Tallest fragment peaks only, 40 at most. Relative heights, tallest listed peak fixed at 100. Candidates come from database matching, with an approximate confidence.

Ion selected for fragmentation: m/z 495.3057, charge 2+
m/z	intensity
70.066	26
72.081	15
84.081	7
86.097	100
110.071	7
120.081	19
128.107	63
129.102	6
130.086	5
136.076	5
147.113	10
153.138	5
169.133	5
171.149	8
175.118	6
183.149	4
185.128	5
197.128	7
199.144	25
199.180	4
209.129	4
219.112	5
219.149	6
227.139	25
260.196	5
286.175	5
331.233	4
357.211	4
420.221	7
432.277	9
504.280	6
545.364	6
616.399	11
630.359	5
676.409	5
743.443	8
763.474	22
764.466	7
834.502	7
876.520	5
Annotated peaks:
147.113	y1
260.196	y2
331.233	y3
432.277	y4
545.364	y5
616.399	y6
763.474	y7
834.502	y8
227.139	b2
129.102	y1-H2O
130.086	y1-NH3
209.129	b2-H2O
128.107	a1
199.144	a2
185.128	int. AI
219.112	int. AF
286.175	int. AIT
357.211	int. AITA
84.081	Imm-K-NH3
86.097	Imm-L/I
120.081	Imm-F
Peptide call: (ac)-IAFAITAIK
Posterior probability: 99%
Next best: none found
Mods: acetylation on the N-terminus; Explained intensity: 71%; Bond coverage: 8 of 8; Protein match: Small ribosomal subunit protein uS13 (RPS18, P62269); Organism: Homo sapiens

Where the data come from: The biological material was derived from Homo sapiens. Proteins were proteolysed with trypsin. Dissociation method: HCD.